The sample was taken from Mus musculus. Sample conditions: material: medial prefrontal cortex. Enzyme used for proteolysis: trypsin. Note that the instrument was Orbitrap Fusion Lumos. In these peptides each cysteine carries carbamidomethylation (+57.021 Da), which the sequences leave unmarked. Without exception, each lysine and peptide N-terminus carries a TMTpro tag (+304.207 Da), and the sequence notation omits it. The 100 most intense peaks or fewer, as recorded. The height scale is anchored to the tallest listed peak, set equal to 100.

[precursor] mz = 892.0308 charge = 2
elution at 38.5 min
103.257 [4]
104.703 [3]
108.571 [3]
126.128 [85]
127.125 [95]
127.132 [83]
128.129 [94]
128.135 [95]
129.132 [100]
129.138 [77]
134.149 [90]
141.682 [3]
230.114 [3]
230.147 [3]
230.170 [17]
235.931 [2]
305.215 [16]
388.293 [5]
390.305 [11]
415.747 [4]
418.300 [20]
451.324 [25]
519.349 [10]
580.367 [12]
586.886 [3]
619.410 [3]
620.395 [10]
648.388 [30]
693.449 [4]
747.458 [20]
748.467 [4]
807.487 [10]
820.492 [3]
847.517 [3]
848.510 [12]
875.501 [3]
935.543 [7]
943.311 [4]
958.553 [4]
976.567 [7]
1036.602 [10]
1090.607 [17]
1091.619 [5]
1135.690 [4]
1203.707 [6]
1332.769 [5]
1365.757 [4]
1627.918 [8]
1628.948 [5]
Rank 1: LTEVTQNIEK
Confidence: 99%
Elemental formula: C66[13C]14H137N15[15N]4O25 | Monoisotopic mass: 1782.0384 Da | Mass error: +4.8 ppm | Cleavages seen: 9 of 9 | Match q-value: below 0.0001 | Protein's organism: Mus musculus | Measured neutral mass: 1782.047 Da
Interpreted peaks:
| m/z | ion |
|---|---|
| 129.132 | reporter ion |
| 127.125 | reporter ion |
| 128.135 | reporter ion |
| 128.129 | reporter ion |
| 134.149 | reporter ion |
| 126.128 | reporter ion |
| 127.132 | reporter ion |
| 129.138 | reporter ion |
| 648.388 | b3+ |
| 451.324 | y1+ |
| 418.300 | b1+ |
| 747.458 | b4+ |
| 1090.607 | b7+ |
| 305.215 | whole tag |
| 848.510 | b5+ |
| 580.367 | y2+ |
| 390.305 | a1+ |
| 519.349 | b2+ |
| 807.487 | y4+ |
| 1036.602 | y6+ |
| 620.395 | a3+ |
| 976.567 | b6+ |
| 935.543 | y5+ |
| 1203.707 | b8+ |
| 1091.619 | b7+ isotope |
| 693.449 | y3+ |
| 1365.757 | y9+ |
| 748.467 | b4+ isotope |
| 958.553 | b6-H2O+ |
| 230.114 | internal-TQ |